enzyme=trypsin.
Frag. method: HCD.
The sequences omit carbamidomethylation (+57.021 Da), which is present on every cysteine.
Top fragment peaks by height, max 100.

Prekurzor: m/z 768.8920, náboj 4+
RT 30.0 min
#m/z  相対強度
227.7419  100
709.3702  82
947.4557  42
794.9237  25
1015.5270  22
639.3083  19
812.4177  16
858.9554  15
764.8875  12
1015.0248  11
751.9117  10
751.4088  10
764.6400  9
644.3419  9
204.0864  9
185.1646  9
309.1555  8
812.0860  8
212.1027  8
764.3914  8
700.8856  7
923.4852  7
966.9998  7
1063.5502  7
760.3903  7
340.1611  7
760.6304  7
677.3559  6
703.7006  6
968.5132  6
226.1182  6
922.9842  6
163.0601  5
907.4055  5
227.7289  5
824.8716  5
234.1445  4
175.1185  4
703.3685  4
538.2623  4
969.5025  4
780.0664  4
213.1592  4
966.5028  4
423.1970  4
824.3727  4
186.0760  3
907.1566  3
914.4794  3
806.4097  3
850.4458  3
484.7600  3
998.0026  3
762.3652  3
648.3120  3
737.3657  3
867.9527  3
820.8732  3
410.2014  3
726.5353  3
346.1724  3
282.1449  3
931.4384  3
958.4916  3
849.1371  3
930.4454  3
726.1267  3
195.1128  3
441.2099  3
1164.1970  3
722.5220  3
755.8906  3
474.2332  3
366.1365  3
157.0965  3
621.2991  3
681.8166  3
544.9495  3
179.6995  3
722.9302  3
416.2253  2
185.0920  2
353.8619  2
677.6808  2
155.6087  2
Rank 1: TPTPQNPPNPPSQQSTLYRPPSSLAPGSR (90%)
Formula: C133H210N40O44
Error: -1.2 ppm
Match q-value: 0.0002
Measured neutral mass: 3071.539 Da
Stretches of unproven order: T1-N6, P7-N9, Y18-R19, P20-A25, P26-S28
Ion assignments:
int PS-28 157.0965
y1 175.1185
int PS 185.0920
int PP 195.1128
int NP 212.1027
int PQ 226.1182
b3-18 282.1449
int NPP 309.1555
int PQN 340.1611
int PPSQ 410.2014
y4 416.2253
int NPPN 423.1970
int TPQN 441.2099
y10(2+) 484.7600
int PTPQN 538.2623
b6-18 621.2991
b6 639.3083
y12(2+) 644.3419
int PQNPPN 648.3120
y13(2+) 700.8856
y20(3+) 709.3702
y14(2+) 751.4088
y14(2+) M+1 751.9117
p-18(4+) 764.3914
p-17(4+) 764.6400
p-17(4+) M+1 764.8875
y15(2+) 794.9237
y23(3+) 812.0860
y23(3+) M+1 812.4177
y16-17(2+) 850.4458
y16(2+) 858.9554
y17(2+) 922.9842
y17(2+) M+1 923.4852
b9 947.4557
y18(2+) 966.5028
y18(2+) M+1 966.9998
y10 968.5132
y19(2+) 1015.0248
y19(2+) M+1 1015.5270
y20(2+) 1063.5502